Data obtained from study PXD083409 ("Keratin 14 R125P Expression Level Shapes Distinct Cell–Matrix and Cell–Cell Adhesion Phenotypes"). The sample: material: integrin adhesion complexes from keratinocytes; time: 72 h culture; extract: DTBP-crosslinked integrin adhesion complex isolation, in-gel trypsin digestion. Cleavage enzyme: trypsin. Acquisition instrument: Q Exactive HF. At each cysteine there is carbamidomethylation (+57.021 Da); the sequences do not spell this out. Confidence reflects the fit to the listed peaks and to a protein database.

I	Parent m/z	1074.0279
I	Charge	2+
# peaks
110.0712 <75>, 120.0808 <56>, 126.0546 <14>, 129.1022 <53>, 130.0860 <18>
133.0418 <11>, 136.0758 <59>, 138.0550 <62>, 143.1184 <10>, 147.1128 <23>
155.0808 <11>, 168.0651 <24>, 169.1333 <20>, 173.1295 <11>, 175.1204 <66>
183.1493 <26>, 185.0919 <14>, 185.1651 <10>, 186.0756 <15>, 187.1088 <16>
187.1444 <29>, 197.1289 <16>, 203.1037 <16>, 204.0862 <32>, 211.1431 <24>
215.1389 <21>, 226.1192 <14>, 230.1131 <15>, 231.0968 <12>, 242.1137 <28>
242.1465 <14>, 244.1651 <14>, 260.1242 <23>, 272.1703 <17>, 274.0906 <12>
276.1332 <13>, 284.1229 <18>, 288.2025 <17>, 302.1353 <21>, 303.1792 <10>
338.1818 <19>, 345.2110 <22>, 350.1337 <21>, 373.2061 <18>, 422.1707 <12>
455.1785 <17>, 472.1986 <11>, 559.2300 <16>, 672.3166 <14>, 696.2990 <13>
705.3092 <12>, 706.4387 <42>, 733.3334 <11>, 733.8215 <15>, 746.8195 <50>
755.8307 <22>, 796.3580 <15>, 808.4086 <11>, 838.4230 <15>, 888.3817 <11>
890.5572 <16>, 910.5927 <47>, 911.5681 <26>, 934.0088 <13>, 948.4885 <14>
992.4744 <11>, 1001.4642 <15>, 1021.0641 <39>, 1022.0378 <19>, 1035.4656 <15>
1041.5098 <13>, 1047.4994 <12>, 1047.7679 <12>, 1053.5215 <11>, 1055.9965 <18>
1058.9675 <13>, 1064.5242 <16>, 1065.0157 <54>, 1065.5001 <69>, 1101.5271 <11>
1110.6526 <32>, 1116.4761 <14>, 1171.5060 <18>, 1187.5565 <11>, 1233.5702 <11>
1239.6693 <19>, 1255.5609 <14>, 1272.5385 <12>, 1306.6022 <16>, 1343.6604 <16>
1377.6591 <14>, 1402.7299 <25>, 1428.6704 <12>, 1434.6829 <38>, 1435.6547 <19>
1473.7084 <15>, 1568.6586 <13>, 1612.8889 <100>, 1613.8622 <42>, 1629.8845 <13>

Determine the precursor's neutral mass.
In daltons, 2146.041, from (m/z − 1.00728) × 2.

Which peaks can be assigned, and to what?
147.1128: y1
422.1707: y3
559.2300: y4
672.3166: y5
888.3817: y7
1001.4642: y8
1306.6022: y11
1377.6591: y12
1434.6829: y13
838.4230: y15^2+
242.1465: b2
472.1986: b4
129.1022: y1-18
130.0860: y1-17
455.1785: b4-17
992.4744: b18-17^2+
1065.0157: precursor-18^2+
1065.5001: precursor-17^2+
276.1332: internal GAF
110.0712: H immonium
120.0808: F immonium
133.0418: C(cam) immonium

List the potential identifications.
1) QLDDLKGAFASLSELHCDK | 0.99